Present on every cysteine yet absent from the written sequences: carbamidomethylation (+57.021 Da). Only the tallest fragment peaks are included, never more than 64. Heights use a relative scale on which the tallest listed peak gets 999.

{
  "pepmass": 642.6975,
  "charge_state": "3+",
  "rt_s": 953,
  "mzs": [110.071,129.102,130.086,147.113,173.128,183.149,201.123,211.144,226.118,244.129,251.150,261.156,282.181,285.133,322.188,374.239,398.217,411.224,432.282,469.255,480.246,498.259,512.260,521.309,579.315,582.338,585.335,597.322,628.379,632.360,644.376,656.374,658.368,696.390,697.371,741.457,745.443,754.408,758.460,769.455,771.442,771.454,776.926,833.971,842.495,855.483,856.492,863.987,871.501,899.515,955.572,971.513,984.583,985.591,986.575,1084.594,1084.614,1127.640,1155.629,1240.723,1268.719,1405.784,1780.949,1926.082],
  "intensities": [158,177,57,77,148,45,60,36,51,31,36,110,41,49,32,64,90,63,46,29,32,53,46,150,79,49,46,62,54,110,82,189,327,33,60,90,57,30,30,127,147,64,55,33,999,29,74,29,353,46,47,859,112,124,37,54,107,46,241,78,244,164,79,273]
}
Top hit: SILRDALSDLALHFLNK, probability 0.99
Molecular formula: C87H144N24O25; Monoisotopic mass: 1925.0734 Da; Error: -1.4 ppm; Share of listed intensity explained: 73%; Bonds covered: 13 of 16; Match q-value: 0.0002; Measured neutral mass: 1925.071 Da
Fragment matches: y1 147.11, y2 261.16, y3 374.24, y4 521.31, y5 658.37, y6 771.45, y7 842.50, y8 955.57, y10^2+ 579.32, b2 201.12, b5 585.34, b6 656.37, b7 769.46, b8 856.49, b9 971.51, b10 1084.59, b11 1155.63, b12 1268.72, b13 1405.78, b14^2+ 776.93, y1-H2O 129.10, y1-NH3 130.09, y2-NH3 244.13, a2 173.13, a6 628.38, a7 741.46, a11 1127.64, a12 1240.72, parent 1926.08, internal LH 251.15, internal HF 285.13, internal ALH 322.19, internal LHF 398.22, internal ALHF 469.26, internal HFLN 512.26, immonium H 110.07

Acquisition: enzyme=trypsin. MS/MS acquired on Orbitrap Fusion Lumos.